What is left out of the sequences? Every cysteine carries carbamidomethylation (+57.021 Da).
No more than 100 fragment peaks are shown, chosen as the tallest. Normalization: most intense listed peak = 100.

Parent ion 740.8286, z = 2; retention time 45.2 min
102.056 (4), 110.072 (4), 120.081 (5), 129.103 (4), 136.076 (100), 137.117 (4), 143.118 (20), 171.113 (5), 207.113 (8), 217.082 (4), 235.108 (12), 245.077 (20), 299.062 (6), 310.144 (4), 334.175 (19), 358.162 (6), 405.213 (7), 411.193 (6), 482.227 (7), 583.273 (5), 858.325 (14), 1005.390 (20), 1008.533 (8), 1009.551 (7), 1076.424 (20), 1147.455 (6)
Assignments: 136.08 [Imm-Y] | 1005.39 [y8] | 143.12 [a2] | 1076.42 [y9] | 334.18 [b3] | 858.33 [y7] | 235.11 [int(YA)] | 207.11 [int(YA-CO)] | 482.23 [y4] | 405.21 [b4] | 1147.46 [y10] | 411.19 [y3] | 120.08 [Imm-F] | 171.11 [b2] | 583.27 [y5] | 129.10 [y1-H2O] | 310.14 [y2]
Candidate peptides:
* GLYAAFDCTATM(+31.99)K, 90%
PTMs: dioxidation on M12
Intensity explained: 81%
Cleavages seen: 9 of 12
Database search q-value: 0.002

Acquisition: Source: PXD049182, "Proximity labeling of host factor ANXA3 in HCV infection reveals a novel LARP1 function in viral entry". The study looks for host proteins near annexin A3 (ANXA3) in hepatitis C virus-infected hepatoma cells, using BioID2 proximity labeling with SILAC quantification. ANXA3-BioID2 or BioID2-only cells, HCV-infected or uninfected, were biotin-labeled. Sample conditions: organism: Homo sapiens; hepatitis C virus; strain: Huh7.5; material: cell lysate streptavidin pull-down; extract: biotinylated proteins, streptavidin enrichment, in-gel trypsin digest. Enzymatic digestion was performed using trypsin. The peptide ions were fragmented by HCD; the mass spectrometer was Q Exactive.